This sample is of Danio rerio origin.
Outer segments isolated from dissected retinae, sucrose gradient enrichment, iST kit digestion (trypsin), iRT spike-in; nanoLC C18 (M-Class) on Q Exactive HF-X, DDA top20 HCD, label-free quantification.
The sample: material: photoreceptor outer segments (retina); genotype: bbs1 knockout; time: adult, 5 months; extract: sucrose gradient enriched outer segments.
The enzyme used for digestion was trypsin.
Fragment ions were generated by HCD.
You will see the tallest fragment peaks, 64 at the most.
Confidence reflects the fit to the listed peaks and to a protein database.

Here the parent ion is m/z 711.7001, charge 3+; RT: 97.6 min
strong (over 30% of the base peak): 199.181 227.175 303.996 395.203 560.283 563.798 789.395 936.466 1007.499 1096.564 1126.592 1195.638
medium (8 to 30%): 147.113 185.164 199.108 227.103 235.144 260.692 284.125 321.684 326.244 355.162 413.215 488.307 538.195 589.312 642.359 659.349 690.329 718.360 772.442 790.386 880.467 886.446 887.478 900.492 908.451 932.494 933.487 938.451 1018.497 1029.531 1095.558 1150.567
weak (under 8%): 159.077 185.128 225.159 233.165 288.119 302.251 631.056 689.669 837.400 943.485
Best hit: VPGFIQM[+15.9949]FAPEGALVFHEK, probability 0.95
PTMs: oxidation on M7; Chemical formula: C101H149N23O26S; Monoisotopic mass: 2132.0765 Da; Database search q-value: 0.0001; Taxon: Danio rerio
Explained peaks:
147.113  y1
413.215  y3
560.283  y4
659.349  y5
772.442  y6
900.492  y8
1029.531  y9
1126.592  y10
563.798  y10++
642.359  b6
789.395  b7
936.466  b8
1007.499  b9
395.203  y3-H2O
185.128  internal AL
199.108  internal PE-CO
227.103  internal PE
284.125  internal PEG
355.162  internal APEG
690.329  internal PGFIQM[+15.9949]
Likely also present: LIVYTIDDLIDK, charge 2, m/z 710.90; its peaks: b2 227.175, b3 326.244, y4 488.307, y6 718.360, y8 932.494, b8 933.487, y9 1095.558